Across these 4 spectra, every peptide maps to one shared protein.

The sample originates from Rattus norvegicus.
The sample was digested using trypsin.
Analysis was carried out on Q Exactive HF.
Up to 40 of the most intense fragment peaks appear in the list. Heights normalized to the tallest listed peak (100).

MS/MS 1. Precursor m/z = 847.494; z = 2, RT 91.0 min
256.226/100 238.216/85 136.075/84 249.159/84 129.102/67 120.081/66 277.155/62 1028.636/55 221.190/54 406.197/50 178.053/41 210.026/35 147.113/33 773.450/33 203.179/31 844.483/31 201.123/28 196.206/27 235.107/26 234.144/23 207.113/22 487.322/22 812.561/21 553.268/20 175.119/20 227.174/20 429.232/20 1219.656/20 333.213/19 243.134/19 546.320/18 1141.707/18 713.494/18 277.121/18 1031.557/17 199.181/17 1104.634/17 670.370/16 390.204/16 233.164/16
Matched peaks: y(1) (147.11) | y(4) (487.32) | y(6) (713.49) | y(7) (812.56) | y(9) (1028.64) | b(2) (277.16) | b(3) (406.20) | b(4) (553.27) | y(1)-H2O (129.10) | a(2) (249.16) | int. LEF (390.20) | int. ISEV (429.23) | imm. F (120.08) | imm. Y (136.08)
Matches:
- YLEFISEVIIQVLK (very strong)

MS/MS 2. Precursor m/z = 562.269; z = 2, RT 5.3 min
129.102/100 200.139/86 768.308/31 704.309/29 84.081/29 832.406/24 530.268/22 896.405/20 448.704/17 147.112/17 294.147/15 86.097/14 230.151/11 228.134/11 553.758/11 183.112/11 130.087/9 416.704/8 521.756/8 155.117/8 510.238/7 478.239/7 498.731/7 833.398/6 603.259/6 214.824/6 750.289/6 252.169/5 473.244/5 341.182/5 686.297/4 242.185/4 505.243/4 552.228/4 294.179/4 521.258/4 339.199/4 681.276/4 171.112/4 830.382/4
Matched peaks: y(1) (147.11) | y(2) (294.15) | y(4) (552.23) | y(5) (681.28) | y(6) (768.31) | y(7) (896.41) | y(7) 2+ (448.70) | y(8) 2+ (505.24) | b(2) (228.13) | b(7) (830.38) | y(1)-H2O (129.10) | y(1)-NH3 (130.09) | y(2)-CH4SO (230.15) | y(6)-CH4SO (704.31) | y(6)-H2O (750.29) | y(7)-CH4SO (832.41) | y(7)-CH4SO 2+ (416.70) | y(8)-CH4SO 2+ (473.24) | b(3)-NH3 (339.20) | a(2) (200.14) | precursor-CH4SO 2+ (530.27) | precursor-NH3 2+ (553.76) | int. LK (242.19) | imm. K-NH3 (84.08) | imm. L/I (86.10)
Matches:
- NLKSEEEM(ox)K (very strong)

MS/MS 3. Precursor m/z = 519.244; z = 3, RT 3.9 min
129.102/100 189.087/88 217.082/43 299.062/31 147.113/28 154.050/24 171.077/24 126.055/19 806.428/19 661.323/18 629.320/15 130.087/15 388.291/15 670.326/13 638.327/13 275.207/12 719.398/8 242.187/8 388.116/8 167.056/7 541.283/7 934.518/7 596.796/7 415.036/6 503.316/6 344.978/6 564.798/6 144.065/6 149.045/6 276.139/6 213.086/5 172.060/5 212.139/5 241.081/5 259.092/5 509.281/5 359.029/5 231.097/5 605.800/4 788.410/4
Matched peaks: y(1) (147.11) | y(2) (275.21) | y(3) (388.29) | y(4) (503.32) | y(6) (719.40) | y(7) (806.43) | y(8) (934.52) | y(9) 2+ (541.28) | y(10) 2+ (605.80) | y(11) 2+ (670.33) | b(2) (217.08) | y(1)-H2O (129.10) | y(1)-NH3 (130.09) | y(7)-H2O (788.41) | y(9)-CH4SO 2+ (509.28) | y(10)-H2O 2+ (596.80) | y(11)-CH4SO 2+ (638.33) | y(11)-H2O 2+ (661.32) | a(2) (189.09) | int. EE-CO (231.10) | int. EE-H2O (241.08) | int. LK (242.19) | int. EE (259.09) | int. M(ox)K (276.14)
Matches:
- SEEEM(ox)KSSEDLKK (very strong)

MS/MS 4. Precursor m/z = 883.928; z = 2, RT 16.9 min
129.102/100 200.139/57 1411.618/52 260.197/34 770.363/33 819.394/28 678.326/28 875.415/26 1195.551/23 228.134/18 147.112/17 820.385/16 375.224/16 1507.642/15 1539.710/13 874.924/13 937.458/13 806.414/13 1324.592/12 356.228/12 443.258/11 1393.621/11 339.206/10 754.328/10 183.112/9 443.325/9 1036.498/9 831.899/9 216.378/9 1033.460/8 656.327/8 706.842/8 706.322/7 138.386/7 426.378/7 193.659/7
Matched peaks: y(1) (147.11) | y(2) (260.20) | y(3) (375.22) | y(6) (678.33) | y(7) (806.41) | y(8) (937.46) | y(10) (1195.55) | y(11) (1324.59) | y(12) (1411.62) | y(12) 2+ (706.32) | y(13) (1539.71) | y(13) 2+ (770.36) | b(2) (228.13) | b(3) (356.23) | b(4) (443.26) | b(13) (1507.64) | b(13) 2+ (754.33) | y(1)-H2O (129.10) | y(12)-H2O (1393.62) | b(3)-NH3 (339.21) | a(2) (200.14) | precursor-H2O 2+ (874.92) | precursor-NH3 2+ (875.42)
Matches:
- NLKSEEEMKSSEDLK (very strong)

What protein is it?
Myoglobin (Mb, Q9QZ76).

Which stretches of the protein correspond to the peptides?
NLKSEEEMK (49-57), NLKSEEEMKSSEDLK (49-63), SEEEMKSSEDLKK (52-64), YLEFISEVIIQVLK (104-117).

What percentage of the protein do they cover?
The protein has 154 residues and they cover 30 of them (19%).